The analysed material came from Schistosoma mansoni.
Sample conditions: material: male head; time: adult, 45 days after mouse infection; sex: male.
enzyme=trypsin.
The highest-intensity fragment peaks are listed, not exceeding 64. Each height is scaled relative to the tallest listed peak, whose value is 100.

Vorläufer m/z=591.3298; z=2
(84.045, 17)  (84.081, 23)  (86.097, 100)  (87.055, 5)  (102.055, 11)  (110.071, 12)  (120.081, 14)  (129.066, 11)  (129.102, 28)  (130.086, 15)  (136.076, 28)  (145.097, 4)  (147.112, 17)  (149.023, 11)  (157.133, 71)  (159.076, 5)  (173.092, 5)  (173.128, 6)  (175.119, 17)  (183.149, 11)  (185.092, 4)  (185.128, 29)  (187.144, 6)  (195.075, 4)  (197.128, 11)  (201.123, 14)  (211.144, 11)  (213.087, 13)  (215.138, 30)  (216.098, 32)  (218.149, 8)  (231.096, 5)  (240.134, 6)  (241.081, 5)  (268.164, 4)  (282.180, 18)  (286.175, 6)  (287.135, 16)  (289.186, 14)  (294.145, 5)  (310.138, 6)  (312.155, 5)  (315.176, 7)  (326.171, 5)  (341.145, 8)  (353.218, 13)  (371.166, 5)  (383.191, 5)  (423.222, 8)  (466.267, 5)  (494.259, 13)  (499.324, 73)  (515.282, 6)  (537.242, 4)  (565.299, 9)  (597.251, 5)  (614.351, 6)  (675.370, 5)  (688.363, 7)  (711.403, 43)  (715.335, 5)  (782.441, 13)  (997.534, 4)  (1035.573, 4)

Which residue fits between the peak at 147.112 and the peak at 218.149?
Delta = 71.037; match: alanine (A) (residue mass 71.037).

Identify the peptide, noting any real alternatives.
AITNAPDPLAAK
ID confidence: high, 99%

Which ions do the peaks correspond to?
86.10 (imm(L/I)), 499.32 (y5), 157.13 (a2), 711.40 (y7), 216.10 (int(TN)), 215.14 (int(IT)), 185.13 (b2), 129.10 (y1-H2O), 84.08 (imm(K-NH3)), 282.18 (int(PLA)), 147.11 (y1), 287.14 (int(TNA)), 130.09 (y1-NH3), 289.19 (y3), 201.12 (y2-NH3), 782.44 (y8), 213.09 (int(PD)), 494.26 (int(PDPLA)), 353.22 (int(PLAA)), 183.15 (int(PL-CO)), 197.13 (int(IT-H2O)), 211.14 (int(PL)), 565.30 (int(PDPLAA)), 423.22 (int(PDPL)), 218.15 (y2), 310.14 (int(PDP)), 614.35 (y6), 286.18 (b3), 187.14 (int(IT-CO)), 326.17 (int(DPL)), 87.06 (imm(N)), 383.19 (b4-NH3), 268.16 (b3-H2O), 185.09 (int(PD-CO)), 997.53 (y10)

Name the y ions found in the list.
y1, y2, y3, y5, y6, y7, y8 and y10.

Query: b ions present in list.
b2 and b3.

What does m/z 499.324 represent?
The signal at m/z 499.324 is annotated y5: the last 5 residues (PLAAK), charge 1+.